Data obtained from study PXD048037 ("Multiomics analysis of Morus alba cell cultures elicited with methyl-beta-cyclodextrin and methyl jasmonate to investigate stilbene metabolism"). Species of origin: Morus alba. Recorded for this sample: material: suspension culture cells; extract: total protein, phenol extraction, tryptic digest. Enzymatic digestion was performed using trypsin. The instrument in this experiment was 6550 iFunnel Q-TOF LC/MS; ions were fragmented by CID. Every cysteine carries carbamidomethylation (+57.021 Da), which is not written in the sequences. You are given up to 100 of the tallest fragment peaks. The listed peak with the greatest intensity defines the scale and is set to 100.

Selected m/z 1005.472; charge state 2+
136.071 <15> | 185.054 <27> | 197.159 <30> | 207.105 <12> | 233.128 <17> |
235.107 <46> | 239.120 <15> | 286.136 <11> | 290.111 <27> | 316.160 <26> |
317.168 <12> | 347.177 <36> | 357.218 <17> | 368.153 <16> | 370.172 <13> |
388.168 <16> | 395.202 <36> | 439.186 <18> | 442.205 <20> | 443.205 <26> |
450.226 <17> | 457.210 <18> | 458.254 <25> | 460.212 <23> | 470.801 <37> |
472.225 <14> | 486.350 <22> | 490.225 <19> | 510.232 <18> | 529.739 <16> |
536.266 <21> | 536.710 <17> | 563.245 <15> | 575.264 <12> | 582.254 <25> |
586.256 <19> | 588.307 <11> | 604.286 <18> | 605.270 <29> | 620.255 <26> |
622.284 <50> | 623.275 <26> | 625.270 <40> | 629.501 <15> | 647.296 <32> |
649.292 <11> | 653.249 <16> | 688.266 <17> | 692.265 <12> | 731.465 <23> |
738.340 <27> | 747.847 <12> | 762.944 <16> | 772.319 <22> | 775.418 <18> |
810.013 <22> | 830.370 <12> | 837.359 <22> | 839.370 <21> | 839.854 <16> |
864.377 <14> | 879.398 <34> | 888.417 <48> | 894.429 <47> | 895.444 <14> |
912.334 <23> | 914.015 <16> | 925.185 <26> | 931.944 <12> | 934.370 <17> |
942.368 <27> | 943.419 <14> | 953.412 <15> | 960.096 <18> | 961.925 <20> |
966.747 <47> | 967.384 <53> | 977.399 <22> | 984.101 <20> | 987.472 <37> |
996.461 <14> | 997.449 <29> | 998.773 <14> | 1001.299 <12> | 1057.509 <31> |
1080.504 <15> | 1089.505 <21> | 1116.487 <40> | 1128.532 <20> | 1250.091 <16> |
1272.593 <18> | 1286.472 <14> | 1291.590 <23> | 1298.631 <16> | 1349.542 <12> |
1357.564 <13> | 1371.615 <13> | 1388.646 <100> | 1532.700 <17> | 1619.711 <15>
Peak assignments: y3 = 395.202; y4 = 510.232; y6 = 738.340; y8 = 894.429; y9 = 1057.509; y10 = 1128.532; y11 = 1291.590; y12 = 1388.646; y14 = 1532.700; y15 = 1619.711; y17 2+ = 888.417; y18 2+ = 931.944; b2 = 235.107; b7 = 622.284; b11 = 1116.487; b13 = 1272.593; y12-NH3 = 1371.615; y16-NH3 2+ = 830.370; y17-H2O 2+ = 879.398; b3-H2O = 316.160; b5-H2O = 460.212; b9-H2O = 864.377; precursor-H2O 2+ = 996.461
First choice: FSVGSGSPYAYGVLDDGYR
Reliability: confident, 99%
Alternative assignments: none close
Intensity explained: 30%
Backbone bonds with an ion: 12 of 18
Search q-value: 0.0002
Stretches of unproven order: V3-G4, G6-S7, G12-V13, L14-D15, G17-R19